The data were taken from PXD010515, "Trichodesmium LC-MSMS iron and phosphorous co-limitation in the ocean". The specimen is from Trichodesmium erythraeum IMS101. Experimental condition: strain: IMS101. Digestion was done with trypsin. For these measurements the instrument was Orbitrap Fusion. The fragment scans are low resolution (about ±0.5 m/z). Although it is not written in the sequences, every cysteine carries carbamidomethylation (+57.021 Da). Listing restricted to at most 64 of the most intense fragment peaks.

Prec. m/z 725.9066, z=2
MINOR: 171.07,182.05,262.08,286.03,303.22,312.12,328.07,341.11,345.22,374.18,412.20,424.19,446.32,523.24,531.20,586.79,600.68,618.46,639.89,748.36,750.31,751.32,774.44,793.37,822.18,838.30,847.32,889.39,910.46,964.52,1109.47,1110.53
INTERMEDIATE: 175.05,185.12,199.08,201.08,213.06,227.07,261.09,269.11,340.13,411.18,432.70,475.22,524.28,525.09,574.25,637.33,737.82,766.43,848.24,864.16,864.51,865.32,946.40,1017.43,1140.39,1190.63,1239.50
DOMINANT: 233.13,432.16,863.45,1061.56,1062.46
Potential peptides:
#1 FLEPTPEILVHR (prob. 99%)
Modified residues: none
Chemical formula: C68H107N17O18
Theoretical neutral mass: 1449.7980 Da
Intensity explained: 44%
Bonds covered: 10 of 11
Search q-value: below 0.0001
From protein: DUF1868 domain-containing protein (Tery_0211, Q119X4)
Measured neutral mass: 1449.799 Da
Marked peaks:
175.05,y1
312.12,y2
411.18,y3
524.28,y4
637.33,y5
766.43,y6
863.45,y7
432.16,y7²⁺
964.52,y8
1061.56,y9
1190.63,y10
261.09,b2
748.36,y6-H2O
233.13,a2
1062.46,y9 iso1